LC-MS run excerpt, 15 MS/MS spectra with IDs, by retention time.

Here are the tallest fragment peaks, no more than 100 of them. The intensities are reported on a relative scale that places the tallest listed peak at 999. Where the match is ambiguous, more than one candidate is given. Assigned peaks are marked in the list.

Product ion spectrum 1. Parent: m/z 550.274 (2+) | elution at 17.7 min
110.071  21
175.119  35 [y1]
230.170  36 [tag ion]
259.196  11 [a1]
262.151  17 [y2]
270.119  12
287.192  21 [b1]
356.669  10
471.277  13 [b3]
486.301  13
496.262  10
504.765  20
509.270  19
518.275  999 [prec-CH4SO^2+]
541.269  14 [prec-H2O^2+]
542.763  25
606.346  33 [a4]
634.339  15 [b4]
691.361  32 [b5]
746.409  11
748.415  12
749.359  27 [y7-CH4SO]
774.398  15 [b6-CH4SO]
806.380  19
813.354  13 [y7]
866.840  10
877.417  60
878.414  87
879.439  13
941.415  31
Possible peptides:
  [TMT6plex]-GPSYGM[Oxidation]SR: very likely
Modified residues: a TMT 6/10/11-plex tag on the N-terminus and oxidation on M6
Cleavages seen: 6 of 7

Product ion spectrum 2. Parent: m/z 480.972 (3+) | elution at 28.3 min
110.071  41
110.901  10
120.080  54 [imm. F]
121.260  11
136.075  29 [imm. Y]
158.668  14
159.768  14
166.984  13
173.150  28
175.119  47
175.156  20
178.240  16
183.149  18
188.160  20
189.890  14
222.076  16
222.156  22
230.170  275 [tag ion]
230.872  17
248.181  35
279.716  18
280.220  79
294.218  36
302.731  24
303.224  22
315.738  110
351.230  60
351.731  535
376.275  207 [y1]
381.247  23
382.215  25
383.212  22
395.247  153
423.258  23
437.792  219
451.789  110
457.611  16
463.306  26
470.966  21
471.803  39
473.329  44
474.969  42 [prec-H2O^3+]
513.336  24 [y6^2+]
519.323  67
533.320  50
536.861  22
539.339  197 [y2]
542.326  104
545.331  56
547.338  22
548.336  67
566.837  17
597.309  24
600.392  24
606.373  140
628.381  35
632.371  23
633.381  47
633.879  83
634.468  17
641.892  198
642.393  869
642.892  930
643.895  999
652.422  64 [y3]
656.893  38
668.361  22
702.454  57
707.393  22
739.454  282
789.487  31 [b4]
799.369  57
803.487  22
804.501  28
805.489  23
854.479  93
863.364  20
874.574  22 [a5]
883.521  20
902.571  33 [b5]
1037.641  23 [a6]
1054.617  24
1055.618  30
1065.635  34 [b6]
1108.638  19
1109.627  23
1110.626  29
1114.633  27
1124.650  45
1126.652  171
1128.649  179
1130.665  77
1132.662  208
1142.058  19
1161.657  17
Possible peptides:
  [TMT6plex]-WFLLIYK[TMT6plex]: very likely
Modified residues: a TMT 6/10/11-plex tag on the N-terminus and a TMT 6/10/11-plex tag on K7
Cleavages seen: 4 of 6

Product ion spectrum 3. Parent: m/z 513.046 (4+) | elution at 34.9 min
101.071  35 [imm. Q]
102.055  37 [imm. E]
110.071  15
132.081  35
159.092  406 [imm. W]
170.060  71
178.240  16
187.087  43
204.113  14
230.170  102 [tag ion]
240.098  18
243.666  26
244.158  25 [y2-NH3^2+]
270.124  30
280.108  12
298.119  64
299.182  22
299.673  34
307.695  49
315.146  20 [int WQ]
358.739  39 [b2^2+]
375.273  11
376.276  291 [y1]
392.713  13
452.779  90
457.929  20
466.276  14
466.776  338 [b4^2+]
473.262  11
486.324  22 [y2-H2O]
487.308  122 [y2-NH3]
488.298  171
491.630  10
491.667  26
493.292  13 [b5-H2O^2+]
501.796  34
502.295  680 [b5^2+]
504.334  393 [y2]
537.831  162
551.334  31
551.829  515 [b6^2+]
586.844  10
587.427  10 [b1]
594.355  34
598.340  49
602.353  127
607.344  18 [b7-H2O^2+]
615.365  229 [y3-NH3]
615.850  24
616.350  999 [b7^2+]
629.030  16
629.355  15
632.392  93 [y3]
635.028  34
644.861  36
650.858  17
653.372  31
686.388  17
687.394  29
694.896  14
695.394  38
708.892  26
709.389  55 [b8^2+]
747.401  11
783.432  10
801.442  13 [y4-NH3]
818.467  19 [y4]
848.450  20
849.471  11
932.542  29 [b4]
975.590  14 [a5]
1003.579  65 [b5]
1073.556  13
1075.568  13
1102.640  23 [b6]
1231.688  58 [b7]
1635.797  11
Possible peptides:
  [TMT6plex]-K[TMT6plex]ESEAVEWQQK[TMT6plex]: near certain
Modified residues: a TMT 6/10/11-plex tag on the N-terminus, a TMT 6/10/11-plex tag on K1 and a TMT 6/10/11-plex tag on K11
Cleavages seen: 9 of 10

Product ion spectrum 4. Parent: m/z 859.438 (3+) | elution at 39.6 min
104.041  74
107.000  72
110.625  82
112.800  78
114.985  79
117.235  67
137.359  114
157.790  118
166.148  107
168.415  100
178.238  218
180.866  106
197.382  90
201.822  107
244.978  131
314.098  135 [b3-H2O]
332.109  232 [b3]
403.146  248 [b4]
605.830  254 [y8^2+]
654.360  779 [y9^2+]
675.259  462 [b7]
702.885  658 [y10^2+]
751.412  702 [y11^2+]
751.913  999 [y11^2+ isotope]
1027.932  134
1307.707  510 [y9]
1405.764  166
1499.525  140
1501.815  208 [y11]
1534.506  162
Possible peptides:
  [Acetyl]-SSDASQGVVTTPPPPSMPHK[TMT6plex]ER: very likely
Modified residues: acetylation on the N-terminus and a TMT 6/10/11-plex tag on K20
Cleavages seen: 7 of 21

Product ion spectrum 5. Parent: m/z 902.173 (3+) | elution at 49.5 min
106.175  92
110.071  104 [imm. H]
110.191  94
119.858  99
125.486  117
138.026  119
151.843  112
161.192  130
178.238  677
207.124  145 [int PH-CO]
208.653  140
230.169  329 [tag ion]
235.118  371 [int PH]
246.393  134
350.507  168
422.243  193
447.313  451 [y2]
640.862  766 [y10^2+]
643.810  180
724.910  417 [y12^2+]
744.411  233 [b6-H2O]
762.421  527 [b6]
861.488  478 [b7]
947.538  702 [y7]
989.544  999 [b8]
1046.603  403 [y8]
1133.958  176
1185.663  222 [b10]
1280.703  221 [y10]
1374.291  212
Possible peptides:
  [TMT6plex]-TVTSGSVQPVAPAPHVGQTVDAK[TMT6plex]: very likely
Modified residues: a TMT 6/10/11-plex tag on the N-terminus and a TMT 6/10/11-plex tag on K23
Cleavages seen: 9 of 22

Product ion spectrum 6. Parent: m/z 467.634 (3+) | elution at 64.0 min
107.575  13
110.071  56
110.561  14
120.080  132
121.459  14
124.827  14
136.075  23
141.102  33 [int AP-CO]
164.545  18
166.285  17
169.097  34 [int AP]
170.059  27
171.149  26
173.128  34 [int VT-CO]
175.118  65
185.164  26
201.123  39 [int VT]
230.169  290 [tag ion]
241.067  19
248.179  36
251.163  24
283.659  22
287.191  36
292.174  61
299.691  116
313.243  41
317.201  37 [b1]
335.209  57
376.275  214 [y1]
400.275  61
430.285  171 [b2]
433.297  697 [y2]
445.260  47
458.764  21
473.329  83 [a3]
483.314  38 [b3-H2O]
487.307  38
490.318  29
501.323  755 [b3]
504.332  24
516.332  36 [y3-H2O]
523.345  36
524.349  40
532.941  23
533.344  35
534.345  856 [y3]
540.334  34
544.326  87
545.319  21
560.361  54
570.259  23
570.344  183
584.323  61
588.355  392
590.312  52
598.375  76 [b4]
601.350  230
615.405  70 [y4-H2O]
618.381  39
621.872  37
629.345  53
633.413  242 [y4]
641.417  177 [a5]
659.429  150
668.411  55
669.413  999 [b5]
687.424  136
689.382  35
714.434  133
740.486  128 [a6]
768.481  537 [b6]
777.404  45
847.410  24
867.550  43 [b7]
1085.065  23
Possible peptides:
  [TMT6plex]-SLAPAVVTGK[TMT6plex]: near certain
Modified residues: a TMT 6/10/11-plex tag on the N-terminus and a TMT 6/10/11-plex tag on K10
Cleavages seen: 9 of 9

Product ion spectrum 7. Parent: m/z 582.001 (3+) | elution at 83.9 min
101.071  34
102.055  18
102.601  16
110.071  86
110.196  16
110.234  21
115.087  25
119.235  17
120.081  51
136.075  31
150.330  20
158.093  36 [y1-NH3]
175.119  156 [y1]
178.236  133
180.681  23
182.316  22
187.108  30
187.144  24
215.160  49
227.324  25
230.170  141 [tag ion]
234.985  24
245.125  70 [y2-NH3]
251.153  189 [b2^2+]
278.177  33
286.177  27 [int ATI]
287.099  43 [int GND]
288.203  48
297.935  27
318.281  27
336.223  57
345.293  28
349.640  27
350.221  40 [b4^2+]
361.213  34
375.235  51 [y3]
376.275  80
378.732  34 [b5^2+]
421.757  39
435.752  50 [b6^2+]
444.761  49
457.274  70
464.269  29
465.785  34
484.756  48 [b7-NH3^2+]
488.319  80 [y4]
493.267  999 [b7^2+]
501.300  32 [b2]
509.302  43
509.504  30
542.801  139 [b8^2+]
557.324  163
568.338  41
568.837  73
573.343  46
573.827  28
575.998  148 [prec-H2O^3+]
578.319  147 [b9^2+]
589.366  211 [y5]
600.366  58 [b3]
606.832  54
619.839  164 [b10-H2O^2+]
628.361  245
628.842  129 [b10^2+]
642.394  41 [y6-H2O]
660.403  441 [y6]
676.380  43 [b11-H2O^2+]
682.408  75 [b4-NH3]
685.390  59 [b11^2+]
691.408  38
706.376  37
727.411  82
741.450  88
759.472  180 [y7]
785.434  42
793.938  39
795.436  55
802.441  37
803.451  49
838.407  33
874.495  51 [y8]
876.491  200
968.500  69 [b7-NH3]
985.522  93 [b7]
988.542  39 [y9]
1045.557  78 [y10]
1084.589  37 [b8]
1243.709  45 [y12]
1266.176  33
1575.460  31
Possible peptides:
  [TMT6plex]-RDVVGNDVATILSR: near certain
Modified residues: a TMT 6/10/11-plex tag on the N-terminus
Cleavages seen: 11 of 13

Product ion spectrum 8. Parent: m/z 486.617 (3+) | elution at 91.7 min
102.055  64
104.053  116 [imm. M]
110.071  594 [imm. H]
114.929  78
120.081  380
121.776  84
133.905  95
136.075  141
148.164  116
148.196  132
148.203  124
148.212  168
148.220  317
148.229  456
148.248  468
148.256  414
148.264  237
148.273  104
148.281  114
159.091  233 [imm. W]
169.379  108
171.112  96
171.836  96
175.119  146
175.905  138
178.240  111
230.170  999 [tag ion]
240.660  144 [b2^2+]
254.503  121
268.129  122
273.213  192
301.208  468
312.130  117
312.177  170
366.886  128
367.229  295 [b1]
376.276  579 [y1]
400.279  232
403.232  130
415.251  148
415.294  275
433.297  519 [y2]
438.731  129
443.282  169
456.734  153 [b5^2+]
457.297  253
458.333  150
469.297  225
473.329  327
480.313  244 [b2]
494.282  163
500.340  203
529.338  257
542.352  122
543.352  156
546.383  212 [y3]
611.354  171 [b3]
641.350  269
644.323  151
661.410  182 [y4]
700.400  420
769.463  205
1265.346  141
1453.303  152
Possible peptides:
  [TMT6plex]-HLMWDLGK[TMT6plex]: near certain
Modified residues: a TMT 6/10/11-plex tag on the N-terminus and a TMT 6/10/11-plex tag on K8
Cleavages seen: 7 of 7

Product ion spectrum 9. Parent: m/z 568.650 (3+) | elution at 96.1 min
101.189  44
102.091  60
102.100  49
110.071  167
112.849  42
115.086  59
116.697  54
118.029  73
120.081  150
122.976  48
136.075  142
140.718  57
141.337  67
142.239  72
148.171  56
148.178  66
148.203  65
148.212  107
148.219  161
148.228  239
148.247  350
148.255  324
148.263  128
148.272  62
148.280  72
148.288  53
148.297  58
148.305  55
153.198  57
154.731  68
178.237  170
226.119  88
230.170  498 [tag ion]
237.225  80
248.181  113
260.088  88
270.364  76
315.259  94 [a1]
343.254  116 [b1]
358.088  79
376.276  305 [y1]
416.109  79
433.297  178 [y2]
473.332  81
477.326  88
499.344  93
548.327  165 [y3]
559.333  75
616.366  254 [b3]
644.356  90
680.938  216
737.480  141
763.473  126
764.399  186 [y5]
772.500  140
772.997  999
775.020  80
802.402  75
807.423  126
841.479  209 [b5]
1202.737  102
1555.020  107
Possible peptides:
  [TMT6plex]-LWSPQVSEDGK[TMT6plex]: near certain
Modified residues: a TMT 6/10/11-plex tag on the N-terminus and a TMT 6/10/11-plex tag on K11
Cleavages seen: 7 of 10

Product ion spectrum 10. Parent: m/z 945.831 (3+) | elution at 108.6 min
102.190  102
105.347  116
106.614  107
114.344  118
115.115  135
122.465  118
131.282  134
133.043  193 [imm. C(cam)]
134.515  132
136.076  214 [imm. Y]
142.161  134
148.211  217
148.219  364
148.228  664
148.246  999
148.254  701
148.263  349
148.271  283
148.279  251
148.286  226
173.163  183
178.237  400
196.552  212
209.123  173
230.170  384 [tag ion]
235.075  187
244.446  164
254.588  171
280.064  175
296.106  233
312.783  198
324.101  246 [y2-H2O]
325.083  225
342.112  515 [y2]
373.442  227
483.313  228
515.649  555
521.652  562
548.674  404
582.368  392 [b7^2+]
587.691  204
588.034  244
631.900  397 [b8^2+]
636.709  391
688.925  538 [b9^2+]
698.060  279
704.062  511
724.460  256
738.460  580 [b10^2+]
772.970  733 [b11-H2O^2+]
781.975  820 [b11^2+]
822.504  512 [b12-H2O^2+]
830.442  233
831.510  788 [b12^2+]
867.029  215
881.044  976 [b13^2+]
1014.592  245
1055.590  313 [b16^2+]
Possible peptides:
  [TMT6plex]-LAGK[TMT6plex]PTHVNVSVVM[Oxidation]SDVEGVC[Carbamidomethyl]Y: very likely
Modified residues: a TMT 6/10/11-plex tag on the N-terminus, a TMT 6/10/11-plex tag on K4, oxidation on M14 and carbamidomethylation on C21
Cleavages seen: 9 of 21

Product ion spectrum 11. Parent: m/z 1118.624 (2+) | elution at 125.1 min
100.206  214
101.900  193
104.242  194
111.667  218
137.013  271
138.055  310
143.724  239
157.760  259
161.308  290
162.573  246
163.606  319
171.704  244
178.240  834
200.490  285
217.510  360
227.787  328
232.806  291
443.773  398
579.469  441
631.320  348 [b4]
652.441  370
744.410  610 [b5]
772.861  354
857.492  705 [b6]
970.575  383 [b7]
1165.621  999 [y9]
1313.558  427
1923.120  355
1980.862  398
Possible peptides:
  [TMT6plex]-EANSIIITPGYGLC[Carbamidomethyl]AAK[TMT6plex]: very likely
Modified residues: a TMT 6/10/11-plex tag on the N-terminus, carbamidomethylation on C14 and a TMT 6/10/11-plex tag on K17
Cleavages seen: 5 of 16

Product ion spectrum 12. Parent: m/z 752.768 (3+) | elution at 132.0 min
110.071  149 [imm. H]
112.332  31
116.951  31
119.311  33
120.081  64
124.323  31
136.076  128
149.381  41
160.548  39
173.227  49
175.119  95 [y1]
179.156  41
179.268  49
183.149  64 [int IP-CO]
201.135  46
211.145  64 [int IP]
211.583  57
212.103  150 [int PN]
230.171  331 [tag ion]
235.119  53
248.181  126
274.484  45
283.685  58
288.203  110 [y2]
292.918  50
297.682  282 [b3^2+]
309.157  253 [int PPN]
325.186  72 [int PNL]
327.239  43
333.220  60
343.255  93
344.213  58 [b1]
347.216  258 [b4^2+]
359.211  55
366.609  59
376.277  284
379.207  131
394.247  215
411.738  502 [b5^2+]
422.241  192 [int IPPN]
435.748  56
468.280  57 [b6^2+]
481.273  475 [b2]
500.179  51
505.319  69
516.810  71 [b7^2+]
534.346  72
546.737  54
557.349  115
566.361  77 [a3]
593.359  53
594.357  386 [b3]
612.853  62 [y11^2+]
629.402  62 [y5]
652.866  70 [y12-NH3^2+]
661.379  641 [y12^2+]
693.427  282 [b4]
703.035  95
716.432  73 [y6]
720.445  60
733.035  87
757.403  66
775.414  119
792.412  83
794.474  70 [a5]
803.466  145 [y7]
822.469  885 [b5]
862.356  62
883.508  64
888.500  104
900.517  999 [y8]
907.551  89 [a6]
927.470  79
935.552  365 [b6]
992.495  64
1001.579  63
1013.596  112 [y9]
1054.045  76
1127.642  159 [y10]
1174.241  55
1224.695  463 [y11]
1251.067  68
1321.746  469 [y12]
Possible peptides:
  [TMT6plex]-NHLVEIPPNLPSSLVELR: near certain
Modified residues: a TMT 6/10/11-plex tag on the N-terminus
Cleavages seen: 15 of 17

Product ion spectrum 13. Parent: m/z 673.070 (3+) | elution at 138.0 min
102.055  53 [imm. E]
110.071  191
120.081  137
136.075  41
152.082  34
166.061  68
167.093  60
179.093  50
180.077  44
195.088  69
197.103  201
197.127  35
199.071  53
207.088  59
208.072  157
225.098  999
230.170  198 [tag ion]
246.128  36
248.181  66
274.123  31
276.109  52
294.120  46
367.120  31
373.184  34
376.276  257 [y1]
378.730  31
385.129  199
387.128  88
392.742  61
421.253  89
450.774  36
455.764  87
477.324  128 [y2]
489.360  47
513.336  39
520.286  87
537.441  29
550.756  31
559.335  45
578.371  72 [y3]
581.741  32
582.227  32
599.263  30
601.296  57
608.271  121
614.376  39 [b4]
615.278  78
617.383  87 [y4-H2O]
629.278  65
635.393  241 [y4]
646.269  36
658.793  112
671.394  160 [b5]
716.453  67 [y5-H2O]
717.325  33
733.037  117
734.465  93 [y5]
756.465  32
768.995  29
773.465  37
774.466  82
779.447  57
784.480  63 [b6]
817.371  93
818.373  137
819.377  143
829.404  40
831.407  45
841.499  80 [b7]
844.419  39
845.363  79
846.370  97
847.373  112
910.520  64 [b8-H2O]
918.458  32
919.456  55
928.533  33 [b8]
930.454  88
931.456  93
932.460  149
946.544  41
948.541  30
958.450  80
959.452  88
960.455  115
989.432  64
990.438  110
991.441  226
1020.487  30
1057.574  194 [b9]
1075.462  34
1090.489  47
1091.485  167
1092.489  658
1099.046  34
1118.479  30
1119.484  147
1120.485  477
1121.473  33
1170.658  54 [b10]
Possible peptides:
  [TMT6plex]-AIAEGLGSELLVGTTK[TMT6plex]: near certain
Modified residues: a TMT 6/10/11-plex tag on the N-terminus and a TMT 6/10/11-plex tag on K16
Cleavages seen: 12 of 15

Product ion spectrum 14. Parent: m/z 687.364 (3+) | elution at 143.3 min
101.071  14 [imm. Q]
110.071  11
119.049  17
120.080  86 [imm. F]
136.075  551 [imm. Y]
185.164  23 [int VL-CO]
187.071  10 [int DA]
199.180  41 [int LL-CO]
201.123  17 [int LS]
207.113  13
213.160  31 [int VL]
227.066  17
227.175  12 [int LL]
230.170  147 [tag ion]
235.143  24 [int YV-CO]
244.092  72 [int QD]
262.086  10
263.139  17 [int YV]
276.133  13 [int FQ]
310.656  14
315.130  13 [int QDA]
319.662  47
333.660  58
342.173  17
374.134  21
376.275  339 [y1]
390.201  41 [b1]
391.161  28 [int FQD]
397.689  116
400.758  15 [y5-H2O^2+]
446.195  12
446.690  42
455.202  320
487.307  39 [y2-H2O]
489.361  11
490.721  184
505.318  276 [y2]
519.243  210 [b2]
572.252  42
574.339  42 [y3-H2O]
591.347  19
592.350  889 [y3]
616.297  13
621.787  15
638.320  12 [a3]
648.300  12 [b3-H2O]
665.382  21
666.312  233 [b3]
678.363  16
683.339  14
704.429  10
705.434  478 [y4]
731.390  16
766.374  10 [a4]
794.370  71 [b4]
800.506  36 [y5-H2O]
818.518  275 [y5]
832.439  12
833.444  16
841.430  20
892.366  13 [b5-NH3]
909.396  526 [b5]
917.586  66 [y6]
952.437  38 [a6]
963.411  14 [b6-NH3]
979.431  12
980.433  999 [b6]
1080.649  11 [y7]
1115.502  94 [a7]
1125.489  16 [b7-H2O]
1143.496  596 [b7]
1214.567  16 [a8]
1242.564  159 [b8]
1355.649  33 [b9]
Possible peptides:
  [TMT6plex]-C[Carbamidomethyl]EFQDAYVLLSEK[TMT6plex]: near certain
Modified residues: a TMT 6/10/11-plex tag on the N-terminus, carbamidomethylation on C1 and a TMT 6/10/11-plex tag on K13
Cleavages seen: 12 of 12

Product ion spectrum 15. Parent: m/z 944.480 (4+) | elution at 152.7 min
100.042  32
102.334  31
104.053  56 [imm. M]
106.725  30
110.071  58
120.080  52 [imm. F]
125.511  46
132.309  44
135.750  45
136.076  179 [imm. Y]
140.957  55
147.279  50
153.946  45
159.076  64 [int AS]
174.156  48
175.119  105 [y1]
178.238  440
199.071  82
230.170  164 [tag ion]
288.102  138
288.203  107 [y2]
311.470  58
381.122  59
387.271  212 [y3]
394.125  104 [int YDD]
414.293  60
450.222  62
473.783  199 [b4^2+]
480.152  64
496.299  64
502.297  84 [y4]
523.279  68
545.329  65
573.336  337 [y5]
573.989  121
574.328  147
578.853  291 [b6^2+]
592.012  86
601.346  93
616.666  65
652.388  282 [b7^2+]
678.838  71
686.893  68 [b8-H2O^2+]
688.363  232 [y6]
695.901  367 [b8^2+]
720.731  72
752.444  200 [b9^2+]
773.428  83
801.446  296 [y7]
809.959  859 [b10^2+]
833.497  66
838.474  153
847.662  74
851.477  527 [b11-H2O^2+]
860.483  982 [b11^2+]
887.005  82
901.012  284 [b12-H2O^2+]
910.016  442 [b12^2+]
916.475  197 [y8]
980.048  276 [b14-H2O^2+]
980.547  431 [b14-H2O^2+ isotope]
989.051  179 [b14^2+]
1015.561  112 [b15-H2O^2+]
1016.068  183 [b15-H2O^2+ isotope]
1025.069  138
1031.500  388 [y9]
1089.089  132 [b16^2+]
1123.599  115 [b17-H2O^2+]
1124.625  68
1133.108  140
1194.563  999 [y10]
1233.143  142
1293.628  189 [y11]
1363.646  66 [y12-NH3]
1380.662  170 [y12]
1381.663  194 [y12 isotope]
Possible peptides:
  [TMT6plex]-TEEK[TMT6plex]PIFSLDTVASAESMSVYDDIDADVLR: near certain
Modified residues: a TMT 6/10/11-plex tag on the N-terminus and a TMT 6/10/11-plex tag on K4
Cleavages seen: 22 of 29

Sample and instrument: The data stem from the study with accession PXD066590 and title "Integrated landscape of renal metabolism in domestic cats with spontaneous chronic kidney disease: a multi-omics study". Organism of origin: Felis catus. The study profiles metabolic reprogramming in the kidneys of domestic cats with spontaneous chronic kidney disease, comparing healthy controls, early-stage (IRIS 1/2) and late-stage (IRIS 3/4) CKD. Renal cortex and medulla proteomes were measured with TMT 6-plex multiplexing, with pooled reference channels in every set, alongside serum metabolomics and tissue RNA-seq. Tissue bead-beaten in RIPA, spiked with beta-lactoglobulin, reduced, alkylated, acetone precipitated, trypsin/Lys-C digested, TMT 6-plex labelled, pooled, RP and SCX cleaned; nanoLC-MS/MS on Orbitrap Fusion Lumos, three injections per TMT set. Peptides were produced with trypsin as the protease. The instrument used was Orbitrap Fusion Lumos.